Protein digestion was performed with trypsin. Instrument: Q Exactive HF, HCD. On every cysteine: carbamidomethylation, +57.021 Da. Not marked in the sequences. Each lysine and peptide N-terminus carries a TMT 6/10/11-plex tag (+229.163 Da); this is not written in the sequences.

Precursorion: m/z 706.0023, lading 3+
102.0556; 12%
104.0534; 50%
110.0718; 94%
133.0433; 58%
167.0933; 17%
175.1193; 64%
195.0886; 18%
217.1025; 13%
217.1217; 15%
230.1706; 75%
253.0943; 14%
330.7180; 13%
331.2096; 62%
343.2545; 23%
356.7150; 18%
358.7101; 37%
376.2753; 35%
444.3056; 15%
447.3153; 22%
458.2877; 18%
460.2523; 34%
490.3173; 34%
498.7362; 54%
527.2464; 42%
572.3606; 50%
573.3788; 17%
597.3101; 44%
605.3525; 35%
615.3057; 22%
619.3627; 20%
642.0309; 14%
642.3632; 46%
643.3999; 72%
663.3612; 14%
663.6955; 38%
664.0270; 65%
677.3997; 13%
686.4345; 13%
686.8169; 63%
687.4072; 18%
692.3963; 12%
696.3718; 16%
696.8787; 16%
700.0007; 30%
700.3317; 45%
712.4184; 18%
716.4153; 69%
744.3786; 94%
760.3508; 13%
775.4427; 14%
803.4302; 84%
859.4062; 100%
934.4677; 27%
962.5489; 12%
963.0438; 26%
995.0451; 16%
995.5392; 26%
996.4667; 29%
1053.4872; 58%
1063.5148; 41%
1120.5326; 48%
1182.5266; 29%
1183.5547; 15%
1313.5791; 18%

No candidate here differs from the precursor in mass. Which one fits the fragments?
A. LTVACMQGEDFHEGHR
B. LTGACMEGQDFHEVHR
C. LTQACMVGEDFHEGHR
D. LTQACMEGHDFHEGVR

D, which is LTQACMEGHDFHEGVR. Matched b and y ion counts: 3 for A, 4 for B, 9 for C and 22 for D.

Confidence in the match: 99%
What each peak is: y1 +R at 175.1193, y3 +GV at 331.2096, y4 +E at 460.2523, y5 +H at 597.3101, y6 +F at 744.3786, y7 +D at 859.4062, y8 +H at 996.4667, y8++ at 498.7362, y9 +G at 1053.4872, y9++ at 527.2464, y10 +E at 1182.5266, y11 +M at 1313.5791, b1 +L at 343.2545, b2 +T at 444.3056, b3 +Q at 572.3606, b4 +A at 643.3999, b5 +C at 803.4302, b6 +M at 934.4677, b7 +E at 1063.5148, b8 +G at 1120.5326, b10++ +HD at 686.8169, b11++ +F at 760.3508, parent-H2O+++ at 700.0007, parent-NH3+++ at 700.3317, int. GH-CO at 167.0933, int. GH at 195.0886, int. HD at 253.0943, imm(E) at 102.0556, imm(M) at 104.0534, imm(H) at 110.0718, imm(C(cam)) at 133.0433, intact tag at 230.1706